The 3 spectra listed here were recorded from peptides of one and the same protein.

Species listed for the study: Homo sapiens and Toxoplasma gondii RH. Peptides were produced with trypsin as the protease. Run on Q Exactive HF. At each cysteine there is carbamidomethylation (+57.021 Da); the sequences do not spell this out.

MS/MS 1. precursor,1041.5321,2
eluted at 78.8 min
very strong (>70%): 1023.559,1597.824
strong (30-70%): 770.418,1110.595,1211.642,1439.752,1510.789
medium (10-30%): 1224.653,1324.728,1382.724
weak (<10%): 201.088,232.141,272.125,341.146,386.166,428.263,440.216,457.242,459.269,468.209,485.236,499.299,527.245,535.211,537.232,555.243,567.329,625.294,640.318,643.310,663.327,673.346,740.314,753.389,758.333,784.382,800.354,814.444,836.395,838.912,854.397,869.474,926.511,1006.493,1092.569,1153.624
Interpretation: AEANVSADLTSPGVPSSAPVGR
Probability: 0.99
Other candidates: n/a
Fragment matches: 232.141 is y2, 428.263 is y4, 499.299 is y5, 770.418 is y8, 926.511 is y10, 1023.559 is y11, 1110.595 is y12, 1211.642 is y13, 1324.728 is y14, 1439.752 is y15, 1510.789 is y16, 1597.824 is y17, 201.088 is b2, 272.125 is b3, 386.166 is b4, 485.236 is b5, 643.310 is b7, 758.333 is b8, 753.389 is y8-NH3, 468.209 is b5-NH3, 555.243 is b6-NH3, 625.294 is b7-H2O, 854.397 is b9-NH3, 457.242 is a5, 440.216 is int. PSSAP

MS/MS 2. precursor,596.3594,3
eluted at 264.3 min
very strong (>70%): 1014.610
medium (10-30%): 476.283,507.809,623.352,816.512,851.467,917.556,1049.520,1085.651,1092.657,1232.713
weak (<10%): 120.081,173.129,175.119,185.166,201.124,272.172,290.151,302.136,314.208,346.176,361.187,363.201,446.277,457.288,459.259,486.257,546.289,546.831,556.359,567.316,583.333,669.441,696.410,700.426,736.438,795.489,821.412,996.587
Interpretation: SLLVAAFAPTFIVGKPR
Probability: 0.99
Other candidates: n/a
Fragment matches: 175.119 is y1, 272.172 is y2, 457.288 is y4, 556.359 is y5, 669.441 is y6, 816.512 is y7, 917.556 is y8, 1014.610 is y9, 507.809 is y9²⁺, 1085.651 is y10, 1232.713 is y11, 201.124 is b2, 314.208 is b3, 173.129 is a2, 290.151 is int. AAF, 346.176 is int. PTF, 361.187 is int. AAFA, 459.259 is int. PTFI, 120.081 is imm F
Probably co-isolated: DKLEFTSLDLFLSTR, 3+, precursor 595.65. Ions: 363.201 is y3, 476.283 is y4, 486.257 is b4, 623.352 is y5, 736.438 is y6, 851.467 is y7, 1049.520 is b9

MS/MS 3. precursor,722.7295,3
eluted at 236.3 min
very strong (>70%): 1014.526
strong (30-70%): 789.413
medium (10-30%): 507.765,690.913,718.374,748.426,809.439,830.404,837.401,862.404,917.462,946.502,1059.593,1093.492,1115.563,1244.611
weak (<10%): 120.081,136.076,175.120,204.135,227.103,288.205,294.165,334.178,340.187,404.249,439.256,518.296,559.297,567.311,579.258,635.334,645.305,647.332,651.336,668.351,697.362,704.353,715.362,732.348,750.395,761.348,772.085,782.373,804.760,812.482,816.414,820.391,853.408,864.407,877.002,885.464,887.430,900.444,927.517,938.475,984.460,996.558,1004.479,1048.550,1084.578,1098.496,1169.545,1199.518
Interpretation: VSLALPEIVETPQAAEETLR
Probability: 0.99
Other candidates: n/a
Fragment matches: 175.120 is y1, 288.205 is y2, 518.296 is y4, 647.332 is y5, 718.374 is y6, 789.413 is y7, 917.462 is y8, 1014.526 is y9, 507.765 is y9²⁺, 1115.563 is y10, 1244.611 is y11, 900.444 is y8-NH3, 227.103 is int. PE, 340.187 is int. LPE, 439.256 is int. PEIV

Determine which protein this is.
DEAH-box RNA/DNA helicase, putative (BN1205_009850, B9QI34, Toxoplasma gondii).